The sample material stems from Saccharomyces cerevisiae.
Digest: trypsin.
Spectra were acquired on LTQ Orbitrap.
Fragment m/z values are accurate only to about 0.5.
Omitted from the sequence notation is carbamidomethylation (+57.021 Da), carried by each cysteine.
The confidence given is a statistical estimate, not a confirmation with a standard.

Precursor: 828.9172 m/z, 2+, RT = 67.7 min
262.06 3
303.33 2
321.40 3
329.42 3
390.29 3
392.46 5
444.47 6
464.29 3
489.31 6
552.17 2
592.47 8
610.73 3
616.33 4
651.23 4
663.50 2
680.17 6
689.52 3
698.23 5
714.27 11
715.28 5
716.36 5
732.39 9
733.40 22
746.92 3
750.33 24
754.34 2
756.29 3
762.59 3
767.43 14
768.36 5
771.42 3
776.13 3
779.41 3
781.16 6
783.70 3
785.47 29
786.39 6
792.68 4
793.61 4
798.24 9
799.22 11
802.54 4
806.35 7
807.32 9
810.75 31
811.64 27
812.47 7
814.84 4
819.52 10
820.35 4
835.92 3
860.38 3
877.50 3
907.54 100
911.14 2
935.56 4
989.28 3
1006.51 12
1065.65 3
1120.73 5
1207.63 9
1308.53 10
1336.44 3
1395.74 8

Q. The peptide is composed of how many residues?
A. Peptide length = 16 residues.

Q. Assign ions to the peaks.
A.
- 592.47: y6
- 663.50: y7
- 907.54: y9
- 1006.51: y10
- 1120.73: y11
- 1207.63: y12
- 1395.74: y14
- 262.06: b2
- 651.23: b6
- 750.33: b7
- 1065.65: b10
- 732.39: b7-H2O
- 733.40: b7-NH3
- 1308.53: y13 or a13

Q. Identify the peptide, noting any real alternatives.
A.
#1 NFSTSNVPFASIASSK	0.99

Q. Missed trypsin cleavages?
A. None.

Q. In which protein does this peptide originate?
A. Enhancer of polycomb-like protein 1 (EPL1, P43572), residues 554 to 569.

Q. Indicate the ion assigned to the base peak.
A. It is y9 at m/z 907.54: the last 9 residues (PFASIASSK), charge 1+.